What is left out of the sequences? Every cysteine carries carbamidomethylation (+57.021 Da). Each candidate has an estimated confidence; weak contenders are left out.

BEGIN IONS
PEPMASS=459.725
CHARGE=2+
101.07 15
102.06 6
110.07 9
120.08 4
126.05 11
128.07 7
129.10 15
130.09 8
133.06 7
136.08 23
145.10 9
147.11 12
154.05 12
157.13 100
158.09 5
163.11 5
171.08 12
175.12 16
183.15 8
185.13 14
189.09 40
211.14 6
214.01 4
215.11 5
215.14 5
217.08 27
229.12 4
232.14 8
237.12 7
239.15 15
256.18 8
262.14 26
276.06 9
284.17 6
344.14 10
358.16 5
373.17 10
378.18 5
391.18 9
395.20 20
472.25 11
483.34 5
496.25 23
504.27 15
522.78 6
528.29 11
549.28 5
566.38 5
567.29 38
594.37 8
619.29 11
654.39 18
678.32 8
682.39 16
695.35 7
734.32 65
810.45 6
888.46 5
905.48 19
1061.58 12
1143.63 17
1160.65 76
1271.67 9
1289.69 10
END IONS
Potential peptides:
1. AIDDLEDK (99%)
Modifications: none | Molecular formula: C38H63N9O17 | Calculated monoisotopic mass: 917.4342 Da | Backbone bonds with an ion: 6 of 7 | Protein: Tropomyosin 4 S homeolog isoform X1 (tpm4.S, A0A8J1LJI8) | Residues: 252-259 | Neutral mass: 917.435 Da | Stretches of unproven order: A1-I2
Assignments: 147.11 y1+; 262.14 y2+; 391.18 y3+; 504.27 y4+; 619.29 y5+; 734.32 y6+; 185.13 b2+; 129.10 y1-H2O+; 130.09 y1-NH3+; 373.17 y3-H2O+; 157.13 a2+; 344.14 IDD internal; 358.16 DLE internal; 102.06 imm(E)

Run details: Species sampled: Xenopus laevis. Sample details: material: calvaria bone (frontoparietal); time: stage NF60 (metamorphic tadpole). For digestion, trypsin was used. Mass spectrometer: Q Exactive HF-X. Charge deconvolution was applied to those fragments whose charge was readable.